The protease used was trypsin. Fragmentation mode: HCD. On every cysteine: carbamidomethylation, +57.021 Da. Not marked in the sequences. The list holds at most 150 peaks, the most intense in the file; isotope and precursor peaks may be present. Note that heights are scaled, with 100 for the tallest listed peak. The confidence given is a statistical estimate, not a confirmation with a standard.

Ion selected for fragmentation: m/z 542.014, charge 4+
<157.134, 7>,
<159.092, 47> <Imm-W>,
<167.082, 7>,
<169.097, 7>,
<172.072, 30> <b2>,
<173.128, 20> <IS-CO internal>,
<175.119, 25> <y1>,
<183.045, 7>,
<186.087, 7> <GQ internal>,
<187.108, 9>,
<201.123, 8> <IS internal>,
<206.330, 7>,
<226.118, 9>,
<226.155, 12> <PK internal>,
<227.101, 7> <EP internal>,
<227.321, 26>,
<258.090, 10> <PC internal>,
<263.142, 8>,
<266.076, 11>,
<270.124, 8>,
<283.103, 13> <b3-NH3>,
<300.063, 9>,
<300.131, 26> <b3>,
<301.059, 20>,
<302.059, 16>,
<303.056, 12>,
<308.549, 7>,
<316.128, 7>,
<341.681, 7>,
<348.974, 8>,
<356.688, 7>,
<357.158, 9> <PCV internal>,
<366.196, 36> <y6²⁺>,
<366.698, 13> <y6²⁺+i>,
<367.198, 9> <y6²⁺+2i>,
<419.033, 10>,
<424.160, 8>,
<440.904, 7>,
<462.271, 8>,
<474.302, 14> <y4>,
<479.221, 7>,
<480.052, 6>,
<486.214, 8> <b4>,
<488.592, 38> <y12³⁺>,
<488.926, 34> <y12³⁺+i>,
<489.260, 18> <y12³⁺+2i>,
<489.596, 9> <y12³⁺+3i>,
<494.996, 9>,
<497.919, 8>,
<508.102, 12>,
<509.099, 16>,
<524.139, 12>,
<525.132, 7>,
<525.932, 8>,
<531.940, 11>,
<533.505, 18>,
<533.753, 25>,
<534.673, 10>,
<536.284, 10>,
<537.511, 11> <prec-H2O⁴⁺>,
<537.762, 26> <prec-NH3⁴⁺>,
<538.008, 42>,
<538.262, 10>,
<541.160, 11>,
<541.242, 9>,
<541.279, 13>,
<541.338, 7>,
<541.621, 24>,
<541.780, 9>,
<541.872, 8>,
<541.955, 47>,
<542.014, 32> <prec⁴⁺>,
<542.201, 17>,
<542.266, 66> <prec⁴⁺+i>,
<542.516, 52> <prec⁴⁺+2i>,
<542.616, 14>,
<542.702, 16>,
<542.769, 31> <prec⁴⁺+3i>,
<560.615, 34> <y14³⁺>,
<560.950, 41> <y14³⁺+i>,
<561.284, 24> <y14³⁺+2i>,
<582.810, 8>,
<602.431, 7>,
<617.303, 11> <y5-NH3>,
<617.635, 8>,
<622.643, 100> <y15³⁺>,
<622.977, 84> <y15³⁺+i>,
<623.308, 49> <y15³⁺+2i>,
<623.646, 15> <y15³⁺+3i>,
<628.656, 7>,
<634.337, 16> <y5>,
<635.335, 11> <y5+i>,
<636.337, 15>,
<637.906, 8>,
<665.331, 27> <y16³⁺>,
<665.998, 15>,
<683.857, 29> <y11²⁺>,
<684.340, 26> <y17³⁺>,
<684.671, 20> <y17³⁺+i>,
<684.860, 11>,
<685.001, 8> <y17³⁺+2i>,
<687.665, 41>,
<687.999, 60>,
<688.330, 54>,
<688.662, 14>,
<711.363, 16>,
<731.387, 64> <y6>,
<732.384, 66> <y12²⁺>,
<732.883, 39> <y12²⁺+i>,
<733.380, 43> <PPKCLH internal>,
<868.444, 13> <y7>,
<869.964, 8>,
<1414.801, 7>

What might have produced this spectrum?
NGQWSEPPKCLHPCVISR (high)